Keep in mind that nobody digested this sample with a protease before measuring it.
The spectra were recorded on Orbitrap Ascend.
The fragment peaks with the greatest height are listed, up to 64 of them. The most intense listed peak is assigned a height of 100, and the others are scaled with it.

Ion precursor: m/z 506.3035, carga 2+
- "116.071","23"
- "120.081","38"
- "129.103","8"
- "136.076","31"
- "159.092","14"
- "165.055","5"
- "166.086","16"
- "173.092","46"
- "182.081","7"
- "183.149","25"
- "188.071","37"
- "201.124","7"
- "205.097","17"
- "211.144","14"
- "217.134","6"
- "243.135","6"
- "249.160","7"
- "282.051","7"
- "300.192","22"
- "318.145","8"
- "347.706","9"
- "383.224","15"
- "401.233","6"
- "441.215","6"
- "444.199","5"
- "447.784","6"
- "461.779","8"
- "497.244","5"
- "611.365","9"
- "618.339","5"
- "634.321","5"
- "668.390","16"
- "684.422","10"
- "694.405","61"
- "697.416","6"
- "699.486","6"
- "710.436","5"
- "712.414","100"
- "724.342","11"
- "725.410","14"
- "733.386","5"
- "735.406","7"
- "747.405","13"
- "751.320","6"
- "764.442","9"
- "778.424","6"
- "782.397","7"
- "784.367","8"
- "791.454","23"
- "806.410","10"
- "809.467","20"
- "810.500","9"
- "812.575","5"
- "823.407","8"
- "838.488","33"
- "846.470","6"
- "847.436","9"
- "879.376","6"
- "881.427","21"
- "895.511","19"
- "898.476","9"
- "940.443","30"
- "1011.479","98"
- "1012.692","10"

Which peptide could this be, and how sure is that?
FPRPLTPLA
ID confidence: firm, 99%

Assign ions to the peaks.
120.08 imm. F
217.13 a2
300.19 y3
347.71 b6-H2O++
383.22 b3-H2O
401.23 b3
461.78 b8++
611.37 b5
684.42 a6
694.41 b6-H2O
712.41 b6
791.45 b7-H2O
809.47 b7